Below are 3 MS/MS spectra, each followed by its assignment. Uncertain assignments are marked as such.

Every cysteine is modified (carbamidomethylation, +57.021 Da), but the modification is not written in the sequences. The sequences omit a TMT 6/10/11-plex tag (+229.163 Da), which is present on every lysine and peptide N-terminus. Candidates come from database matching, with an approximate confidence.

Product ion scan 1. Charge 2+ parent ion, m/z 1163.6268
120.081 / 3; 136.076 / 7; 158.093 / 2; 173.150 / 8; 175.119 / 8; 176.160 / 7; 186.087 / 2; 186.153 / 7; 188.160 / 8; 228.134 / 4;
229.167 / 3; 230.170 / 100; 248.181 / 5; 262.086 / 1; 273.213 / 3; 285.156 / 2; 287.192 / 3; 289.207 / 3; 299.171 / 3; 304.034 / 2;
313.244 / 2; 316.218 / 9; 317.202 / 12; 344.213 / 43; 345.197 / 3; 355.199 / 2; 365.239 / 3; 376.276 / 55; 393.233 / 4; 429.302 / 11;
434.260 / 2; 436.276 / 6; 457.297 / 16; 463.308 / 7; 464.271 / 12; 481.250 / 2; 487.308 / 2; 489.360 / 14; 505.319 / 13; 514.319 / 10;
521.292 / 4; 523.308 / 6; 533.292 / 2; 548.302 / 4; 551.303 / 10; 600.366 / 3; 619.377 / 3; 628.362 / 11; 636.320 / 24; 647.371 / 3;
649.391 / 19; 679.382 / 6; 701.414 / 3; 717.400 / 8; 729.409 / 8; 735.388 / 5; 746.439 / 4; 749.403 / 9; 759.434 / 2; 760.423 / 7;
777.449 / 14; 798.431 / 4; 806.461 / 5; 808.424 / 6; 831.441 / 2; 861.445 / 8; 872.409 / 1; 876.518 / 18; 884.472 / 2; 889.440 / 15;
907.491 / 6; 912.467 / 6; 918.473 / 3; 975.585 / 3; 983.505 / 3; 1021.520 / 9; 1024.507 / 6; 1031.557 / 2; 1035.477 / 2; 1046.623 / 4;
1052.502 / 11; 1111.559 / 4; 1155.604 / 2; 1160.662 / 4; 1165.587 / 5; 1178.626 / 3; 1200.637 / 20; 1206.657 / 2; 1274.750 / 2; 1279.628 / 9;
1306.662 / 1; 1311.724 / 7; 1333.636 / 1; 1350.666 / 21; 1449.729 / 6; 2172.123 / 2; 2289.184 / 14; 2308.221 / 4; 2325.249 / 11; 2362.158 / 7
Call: NLGNTCYLNAVVQCLK at M+1 (0.99)
Measured neutral mass: 2325.239 Da (M+1 peak)
Identified fragments:
y(1) +K 376.276
y(2) +L 489.360
y(3) +C 649.391
y(4) +Q 777.449
y(5) +V 876.518
y(6) +V 975.585
y(7) +A 1046.623
y(8) +N 1160.662
b(1) +N 344.213
b(2) +L 457.297
b(3) +G 514.319
b(4) +N 628.362
b(5) +T 729.409
b(6) +C 889.440
b(7) +Y 1052.502
b(8) +L 1165.587
b(9) +N 1279.628
b(10) +A 1350.666
b(11) +V 1449.729
y(4)-H2O 759.434
y(4)-NH3 760.423
b(6)-NH3 872.409
b(7)-NH3 1035.477
b(10)-NH3 1333.636
a(1) 316.218
a(2) 429.302
a(4) 600.366
a(5) 701.414
a(6) 861.445
a(7) 1024.507
prec 2325.249
internal NA-CO 158.093
internal NA 186.087
internal LN 228.134
internal TC 262.086
internal LGN 285.156
internal LNA 299.171
imm Y 136.076
tag ion 230.170

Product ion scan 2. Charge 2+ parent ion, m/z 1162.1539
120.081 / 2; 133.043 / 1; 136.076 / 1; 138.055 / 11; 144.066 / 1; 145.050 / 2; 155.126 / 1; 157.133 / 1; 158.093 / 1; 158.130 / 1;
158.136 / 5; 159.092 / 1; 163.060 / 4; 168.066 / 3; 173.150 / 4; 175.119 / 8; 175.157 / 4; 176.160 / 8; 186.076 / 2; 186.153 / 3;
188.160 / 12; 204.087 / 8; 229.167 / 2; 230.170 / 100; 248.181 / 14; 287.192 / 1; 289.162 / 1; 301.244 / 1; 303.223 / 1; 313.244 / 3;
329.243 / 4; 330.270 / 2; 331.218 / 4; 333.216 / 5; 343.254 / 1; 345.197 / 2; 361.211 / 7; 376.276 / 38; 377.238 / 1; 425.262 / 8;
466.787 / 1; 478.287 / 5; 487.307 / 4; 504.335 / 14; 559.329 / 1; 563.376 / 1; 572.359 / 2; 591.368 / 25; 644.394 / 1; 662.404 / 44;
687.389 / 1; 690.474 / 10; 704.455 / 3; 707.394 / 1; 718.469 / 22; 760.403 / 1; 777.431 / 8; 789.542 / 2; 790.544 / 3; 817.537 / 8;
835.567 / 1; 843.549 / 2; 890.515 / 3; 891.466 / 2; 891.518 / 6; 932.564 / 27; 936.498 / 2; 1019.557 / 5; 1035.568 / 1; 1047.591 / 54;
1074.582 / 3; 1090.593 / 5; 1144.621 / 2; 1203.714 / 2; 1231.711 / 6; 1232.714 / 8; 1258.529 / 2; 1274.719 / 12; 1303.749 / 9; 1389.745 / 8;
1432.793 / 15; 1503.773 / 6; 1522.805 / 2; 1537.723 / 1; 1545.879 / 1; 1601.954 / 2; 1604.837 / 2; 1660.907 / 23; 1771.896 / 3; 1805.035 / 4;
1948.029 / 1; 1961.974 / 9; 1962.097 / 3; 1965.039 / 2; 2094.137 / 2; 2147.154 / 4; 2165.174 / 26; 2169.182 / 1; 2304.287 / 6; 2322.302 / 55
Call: MKVDDLAAELDASQK at M+2 (0.99)
Measured neutral mass: 2322.293 Da (M+2 peak)
Identified fragments:
y(1) +K 376.276
y(2) +Q 504.335
y(3) +S 591.368
y(4) +A 662.404
y(5) +D 777.431
y(6) +L 890.515
y(7) +E 1019.557
y(8) +A 1090.593
y(10) +LA 1274.719
y(11) +D 1389.745
b(1) +M 361.211
b(2) +K 718.469
b(3) +V 817.537
b(4) +D 932.564
b(5) +D 1047.591
b(7) +LA 1231.711
y(2)-NH3 487.307
y(4)-H2O 644.394
y(5)-NH3 760.403
b(9)-H2O²⁺ 707.394
a(1) 333.216
a(2) 690.474
a(3) 789.542
a(7) 1203.714
internal KVD 572.359
internal KVDD 687.389
tag ion 230.170
a(3) isotope 790.544
y(6) isotope 891.518
b(7) isotope 1232.714

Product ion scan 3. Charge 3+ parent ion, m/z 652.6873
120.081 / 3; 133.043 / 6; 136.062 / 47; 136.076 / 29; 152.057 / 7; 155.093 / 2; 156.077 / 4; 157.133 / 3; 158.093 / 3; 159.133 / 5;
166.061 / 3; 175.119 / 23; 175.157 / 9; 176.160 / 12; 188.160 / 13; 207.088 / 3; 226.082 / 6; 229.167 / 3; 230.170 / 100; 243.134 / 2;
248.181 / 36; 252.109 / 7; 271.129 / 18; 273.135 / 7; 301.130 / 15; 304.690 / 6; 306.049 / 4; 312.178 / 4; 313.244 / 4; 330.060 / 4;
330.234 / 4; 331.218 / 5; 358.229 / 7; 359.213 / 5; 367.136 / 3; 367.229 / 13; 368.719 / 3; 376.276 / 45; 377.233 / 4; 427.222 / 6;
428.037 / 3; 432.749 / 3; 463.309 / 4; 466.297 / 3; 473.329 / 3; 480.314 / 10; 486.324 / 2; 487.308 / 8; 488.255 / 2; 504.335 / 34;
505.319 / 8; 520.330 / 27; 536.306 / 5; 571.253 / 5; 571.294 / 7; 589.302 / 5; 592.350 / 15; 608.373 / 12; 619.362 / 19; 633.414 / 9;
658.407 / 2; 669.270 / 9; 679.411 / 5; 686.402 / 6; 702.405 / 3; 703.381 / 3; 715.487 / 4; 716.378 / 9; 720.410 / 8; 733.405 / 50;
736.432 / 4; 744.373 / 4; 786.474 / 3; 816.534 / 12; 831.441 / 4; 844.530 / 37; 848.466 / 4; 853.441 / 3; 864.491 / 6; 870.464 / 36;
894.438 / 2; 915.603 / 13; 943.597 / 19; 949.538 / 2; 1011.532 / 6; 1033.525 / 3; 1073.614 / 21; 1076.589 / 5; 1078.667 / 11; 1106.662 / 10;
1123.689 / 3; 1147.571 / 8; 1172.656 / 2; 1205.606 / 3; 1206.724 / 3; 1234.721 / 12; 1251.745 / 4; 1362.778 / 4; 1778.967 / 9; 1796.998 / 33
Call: HLQAGQCGNQIGSK (0.45); or HIQAGQCGNQIGSK (0.45)
These differ only by I and L, which have the same mass.
Measured neutral mass: 1955.040 Da
Identified fragments for the leading candidate:
y(1) +K 376.276
y(2) +S 463.309
y(3) +G 520.330
y(4) +I 633.414
b(1) +H 367.229
b(2) +L 480.314
b(3) +Q 608.373
b(3)²⁺ 304.690
b(4) +A 679.411
b(5) +G 736.432
b(5)²⁺ 368.719
b(6) +Q 864.491
b(6)²⁺ 432.749
imm C(cam) 133.043
tag ion 230.170

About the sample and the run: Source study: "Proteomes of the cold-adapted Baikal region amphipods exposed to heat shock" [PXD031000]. Proteolysis was carried out with trypsin. Acquired on Q Exactive. Charge deconvolution was applied to those fragments whose charge was readable.